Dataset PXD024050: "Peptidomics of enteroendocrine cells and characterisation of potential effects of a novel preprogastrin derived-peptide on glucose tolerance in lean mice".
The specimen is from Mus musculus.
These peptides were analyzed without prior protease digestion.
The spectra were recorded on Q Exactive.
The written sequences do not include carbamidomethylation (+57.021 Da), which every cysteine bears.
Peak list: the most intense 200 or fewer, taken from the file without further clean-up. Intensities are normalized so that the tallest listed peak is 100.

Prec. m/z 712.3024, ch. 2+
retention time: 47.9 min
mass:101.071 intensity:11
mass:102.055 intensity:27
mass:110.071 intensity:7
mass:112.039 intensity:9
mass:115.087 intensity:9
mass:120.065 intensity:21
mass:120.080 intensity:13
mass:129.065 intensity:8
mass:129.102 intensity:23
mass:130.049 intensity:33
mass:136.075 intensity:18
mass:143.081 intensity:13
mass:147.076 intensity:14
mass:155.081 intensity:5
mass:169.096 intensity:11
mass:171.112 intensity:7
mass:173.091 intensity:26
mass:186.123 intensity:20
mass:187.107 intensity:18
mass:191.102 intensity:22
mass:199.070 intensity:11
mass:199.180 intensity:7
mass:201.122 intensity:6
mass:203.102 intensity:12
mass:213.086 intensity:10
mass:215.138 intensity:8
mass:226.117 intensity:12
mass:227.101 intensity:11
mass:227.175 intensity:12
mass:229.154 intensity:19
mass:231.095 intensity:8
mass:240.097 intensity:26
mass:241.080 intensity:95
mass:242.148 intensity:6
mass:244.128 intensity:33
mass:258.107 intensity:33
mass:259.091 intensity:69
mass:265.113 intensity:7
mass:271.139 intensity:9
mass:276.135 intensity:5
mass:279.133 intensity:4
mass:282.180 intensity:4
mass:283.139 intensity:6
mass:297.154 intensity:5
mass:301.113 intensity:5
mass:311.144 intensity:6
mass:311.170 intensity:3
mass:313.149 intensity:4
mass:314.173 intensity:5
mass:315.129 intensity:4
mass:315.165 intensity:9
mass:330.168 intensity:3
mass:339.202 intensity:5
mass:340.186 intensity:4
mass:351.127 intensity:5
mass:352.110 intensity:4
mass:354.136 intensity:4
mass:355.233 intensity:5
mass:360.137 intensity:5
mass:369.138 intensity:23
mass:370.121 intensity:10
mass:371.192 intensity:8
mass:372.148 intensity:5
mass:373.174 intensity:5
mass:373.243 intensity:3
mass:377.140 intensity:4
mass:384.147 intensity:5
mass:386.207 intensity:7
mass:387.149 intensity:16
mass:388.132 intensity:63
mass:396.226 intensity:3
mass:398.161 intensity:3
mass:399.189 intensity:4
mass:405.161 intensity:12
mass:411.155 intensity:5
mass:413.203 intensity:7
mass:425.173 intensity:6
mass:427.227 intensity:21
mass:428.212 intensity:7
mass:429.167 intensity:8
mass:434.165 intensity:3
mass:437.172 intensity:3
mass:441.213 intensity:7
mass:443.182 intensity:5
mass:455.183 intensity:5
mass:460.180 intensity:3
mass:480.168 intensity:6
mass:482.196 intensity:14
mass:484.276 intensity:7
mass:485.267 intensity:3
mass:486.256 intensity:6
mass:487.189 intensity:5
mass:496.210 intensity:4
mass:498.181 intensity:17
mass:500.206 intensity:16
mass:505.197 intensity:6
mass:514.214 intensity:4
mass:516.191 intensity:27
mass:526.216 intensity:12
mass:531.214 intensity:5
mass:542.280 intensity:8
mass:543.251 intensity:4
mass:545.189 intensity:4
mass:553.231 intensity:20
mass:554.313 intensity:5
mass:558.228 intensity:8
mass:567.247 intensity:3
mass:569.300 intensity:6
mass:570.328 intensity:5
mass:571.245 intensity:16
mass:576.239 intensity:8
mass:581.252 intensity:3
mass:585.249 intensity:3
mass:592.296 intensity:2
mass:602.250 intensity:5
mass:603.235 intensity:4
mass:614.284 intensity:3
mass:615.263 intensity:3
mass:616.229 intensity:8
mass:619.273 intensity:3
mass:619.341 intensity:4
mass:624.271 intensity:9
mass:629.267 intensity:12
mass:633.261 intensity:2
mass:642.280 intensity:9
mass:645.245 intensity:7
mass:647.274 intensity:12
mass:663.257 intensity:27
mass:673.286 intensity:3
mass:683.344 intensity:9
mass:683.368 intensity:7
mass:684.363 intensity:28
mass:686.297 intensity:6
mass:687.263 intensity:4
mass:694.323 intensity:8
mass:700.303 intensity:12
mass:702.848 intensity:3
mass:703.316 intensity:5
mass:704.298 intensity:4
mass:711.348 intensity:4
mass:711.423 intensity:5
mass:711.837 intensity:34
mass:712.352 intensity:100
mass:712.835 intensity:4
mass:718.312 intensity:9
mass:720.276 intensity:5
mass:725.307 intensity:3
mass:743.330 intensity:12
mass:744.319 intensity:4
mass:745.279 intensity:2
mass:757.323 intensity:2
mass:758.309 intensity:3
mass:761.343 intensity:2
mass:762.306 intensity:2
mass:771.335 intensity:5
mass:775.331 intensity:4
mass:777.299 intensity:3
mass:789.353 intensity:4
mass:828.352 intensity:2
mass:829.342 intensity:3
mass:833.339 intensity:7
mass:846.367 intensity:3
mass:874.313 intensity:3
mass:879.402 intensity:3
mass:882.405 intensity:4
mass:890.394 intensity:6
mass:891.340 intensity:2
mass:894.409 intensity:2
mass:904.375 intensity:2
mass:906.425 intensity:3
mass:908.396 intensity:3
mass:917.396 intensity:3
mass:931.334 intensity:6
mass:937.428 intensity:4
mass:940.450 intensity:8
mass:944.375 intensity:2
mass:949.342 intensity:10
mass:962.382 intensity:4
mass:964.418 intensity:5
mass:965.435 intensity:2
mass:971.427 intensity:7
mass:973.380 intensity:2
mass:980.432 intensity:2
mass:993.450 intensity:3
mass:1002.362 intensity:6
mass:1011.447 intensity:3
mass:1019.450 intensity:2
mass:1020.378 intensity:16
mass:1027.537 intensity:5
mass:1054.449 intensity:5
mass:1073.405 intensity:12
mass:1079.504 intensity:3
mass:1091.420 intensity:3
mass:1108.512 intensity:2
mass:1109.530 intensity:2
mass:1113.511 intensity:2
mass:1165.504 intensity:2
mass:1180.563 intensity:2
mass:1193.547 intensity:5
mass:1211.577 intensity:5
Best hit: [+42.0106]-SEEQFGGDGAAAAAT
Est. probability: 0.99
Elemental formula: C58H86N16O26 | Matched intensity: 42% | Bonds covered: 12 of 14 | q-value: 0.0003 | Observed mass: 1422.590 Da | Order not fixed by the main ion series: D8-G9
Marked peaks:
101.07  imm Q
102.06  a1
115.09  AA-28 internal
120.07  y1
120.08  imm F
129.07  GA internal
130.05  b1
143.08  AA internal
173.09  y2-18
191.10  y2
231.10  a2
240.10  EQ-18 internal
241.08  b2-18
244.13  y3-18
258.11  EQ internal
259.09  b2
271.14  GAAA internal
276.14  QF internal
301.11  GDGA internal
315.13  DGAA internal
315.17  y4-18
360.14  a3
369.14  EEQ-18 internal
370.12  b3-18
377.14  FGGD internal
386.21  y5-18
387.15  EEQ internal
388.13  b3
498.18  b4-18
516.19  b4
645.25  b5-18
663.26  b5
686.30  y9-18
720.28  b6
743.33  y10-18
761.34  y10
777.30  b7
874.31  b8-18
890.39  y11-18
908.40  y11
931.33  b9-18
949.34  b9
1002.36  b10-18
1019.45  y12-17
1020.38  b10
1073.41  b11-18
1091.42  b11
1165.50  y13